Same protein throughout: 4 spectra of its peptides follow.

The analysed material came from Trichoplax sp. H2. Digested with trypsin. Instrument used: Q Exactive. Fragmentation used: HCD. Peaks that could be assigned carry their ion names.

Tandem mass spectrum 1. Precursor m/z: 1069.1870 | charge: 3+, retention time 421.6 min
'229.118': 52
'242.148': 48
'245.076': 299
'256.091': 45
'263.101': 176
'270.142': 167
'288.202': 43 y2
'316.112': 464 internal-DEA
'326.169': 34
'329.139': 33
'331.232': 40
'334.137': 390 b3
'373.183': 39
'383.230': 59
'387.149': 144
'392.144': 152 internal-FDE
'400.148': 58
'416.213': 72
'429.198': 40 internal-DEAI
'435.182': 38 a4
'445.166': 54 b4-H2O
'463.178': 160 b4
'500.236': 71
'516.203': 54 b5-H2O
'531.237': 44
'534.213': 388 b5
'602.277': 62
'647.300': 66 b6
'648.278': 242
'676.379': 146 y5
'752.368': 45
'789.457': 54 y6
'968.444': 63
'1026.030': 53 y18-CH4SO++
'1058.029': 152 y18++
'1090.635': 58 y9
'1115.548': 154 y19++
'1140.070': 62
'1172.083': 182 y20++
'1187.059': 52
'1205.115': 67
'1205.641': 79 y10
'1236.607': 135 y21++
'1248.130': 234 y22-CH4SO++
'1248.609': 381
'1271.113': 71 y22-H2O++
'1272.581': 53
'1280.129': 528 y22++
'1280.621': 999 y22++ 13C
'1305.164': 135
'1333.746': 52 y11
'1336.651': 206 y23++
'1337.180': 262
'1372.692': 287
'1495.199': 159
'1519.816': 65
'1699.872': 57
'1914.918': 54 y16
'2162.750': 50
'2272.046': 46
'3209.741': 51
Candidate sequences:
1. AFDEAISELDSLSEDSYKDSTLIM[Oxidation]QLLR 99%

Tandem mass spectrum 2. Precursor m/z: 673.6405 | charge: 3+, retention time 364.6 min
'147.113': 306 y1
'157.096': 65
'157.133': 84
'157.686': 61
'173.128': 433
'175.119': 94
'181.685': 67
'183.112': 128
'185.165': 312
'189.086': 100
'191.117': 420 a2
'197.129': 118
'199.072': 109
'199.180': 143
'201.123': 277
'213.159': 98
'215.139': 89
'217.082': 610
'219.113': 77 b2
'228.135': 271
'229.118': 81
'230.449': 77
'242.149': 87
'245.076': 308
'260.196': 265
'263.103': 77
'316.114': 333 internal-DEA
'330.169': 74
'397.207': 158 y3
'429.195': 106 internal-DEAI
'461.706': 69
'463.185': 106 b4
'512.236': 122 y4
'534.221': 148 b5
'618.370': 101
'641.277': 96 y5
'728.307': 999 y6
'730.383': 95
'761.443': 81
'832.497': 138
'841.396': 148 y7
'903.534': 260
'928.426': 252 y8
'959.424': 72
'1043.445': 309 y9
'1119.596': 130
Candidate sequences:
1. AFDEAISELDSLSEDSYK 99%

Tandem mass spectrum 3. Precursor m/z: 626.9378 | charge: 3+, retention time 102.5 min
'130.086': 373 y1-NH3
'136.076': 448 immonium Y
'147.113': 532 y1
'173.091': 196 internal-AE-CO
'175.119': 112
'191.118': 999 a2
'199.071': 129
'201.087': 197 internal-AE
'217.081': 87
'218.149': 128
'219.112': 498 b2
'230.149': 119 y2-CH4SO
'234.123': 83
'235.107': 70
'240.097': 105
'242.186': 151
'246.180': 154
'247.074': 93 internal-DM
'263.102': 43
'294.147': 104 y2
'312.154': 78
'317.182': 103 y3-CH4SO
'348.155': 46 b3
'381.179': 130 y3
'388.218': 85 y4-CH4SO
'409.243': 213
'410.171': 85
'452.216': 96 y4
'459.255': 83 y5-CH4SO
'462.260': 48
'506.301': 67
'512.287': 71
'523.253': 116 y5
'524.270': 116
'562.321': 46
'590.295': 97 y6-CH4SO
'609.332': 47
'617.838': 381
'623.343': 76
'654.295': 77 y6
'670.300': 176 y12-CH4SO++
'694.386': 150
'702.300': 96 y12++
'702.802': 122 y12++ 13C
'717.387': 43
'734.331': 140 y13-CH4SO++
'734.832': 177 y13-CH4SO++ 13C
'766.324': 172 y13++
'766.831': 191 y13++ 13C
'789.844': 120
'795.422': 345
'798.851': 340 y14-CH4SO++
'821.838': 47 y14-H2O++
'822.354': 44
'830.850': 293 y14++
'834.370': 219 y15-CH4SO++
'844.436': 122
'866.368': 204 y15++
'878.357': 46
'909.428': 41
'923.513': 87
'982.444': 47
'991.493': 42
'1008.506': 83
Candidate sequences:
1. FAEQAERYDDMAASM[Oxidation]K 99%
Probable co-eluting peptide: ESLKTAVDYVK, charge 2, m/z 626.84; its peaks: b2 217.081, y2 246.180, y3 409.243, y4 524.270, y5 623.343, y7 795.422, b8 844.436, y8 923.513

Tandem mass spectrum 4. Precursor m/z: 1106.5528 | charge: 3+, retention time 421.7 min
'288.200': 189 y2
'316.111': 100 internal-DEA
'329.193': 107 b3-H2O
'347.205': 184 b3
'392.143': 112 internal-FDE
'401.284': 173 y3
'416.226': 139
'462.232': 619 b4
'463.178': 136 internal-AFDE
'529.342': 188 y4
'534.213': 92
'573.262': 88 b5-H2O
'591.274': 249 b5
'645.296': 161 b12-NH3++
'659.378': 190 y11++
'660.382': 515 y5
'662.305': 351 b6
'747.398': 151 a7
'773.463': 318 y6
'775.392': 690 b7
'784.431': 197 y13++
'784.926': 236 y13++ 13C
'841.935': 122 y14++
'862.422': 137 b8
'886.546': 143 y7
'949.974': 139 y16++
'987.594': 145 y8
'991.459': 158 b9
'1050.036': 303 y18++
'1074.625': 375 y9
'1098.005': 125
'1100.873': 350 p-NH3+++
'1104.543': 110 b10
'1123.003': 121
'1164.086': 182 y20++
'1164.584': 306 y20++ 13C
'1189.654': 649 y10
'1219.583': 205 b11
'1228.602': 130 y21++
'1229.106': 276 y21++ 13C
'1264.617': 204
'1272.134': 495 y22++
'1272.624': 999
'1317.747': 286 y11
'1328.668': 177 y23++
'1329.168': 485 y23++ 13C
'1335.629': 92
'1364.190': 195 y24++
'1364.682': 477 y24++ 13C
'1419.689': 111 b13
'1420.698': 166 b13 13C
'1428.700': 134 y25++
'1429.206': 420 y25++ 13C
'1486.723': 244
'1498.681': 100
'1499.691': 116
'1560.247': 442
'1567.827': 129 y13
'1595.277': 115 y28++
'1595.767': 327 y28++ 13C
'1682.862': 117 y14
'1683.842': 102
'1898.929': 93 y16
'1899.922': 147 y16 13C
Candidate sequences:
1. KAFDEAISELDSLSEDSYKDSTLIMQLLR 99%

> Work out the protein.
14-3-3 domain-containing protein (TRIADDRAFT_63361, B3S468, Trichoplax adhaerens).

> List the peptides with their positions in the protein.
FAEQAERYDDMAASMK (13-28), KAFDEAISELDSLSEDSYKDSTLIMQLLR (198-226), AFDEAISELDSLSEDSYK (199-216), AFDEAISELDSLSEDSYKDSTLIMQLLR (199-226).

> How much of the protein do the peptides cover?
The peptides cover 45 of the 246 residues, i.e. 18%.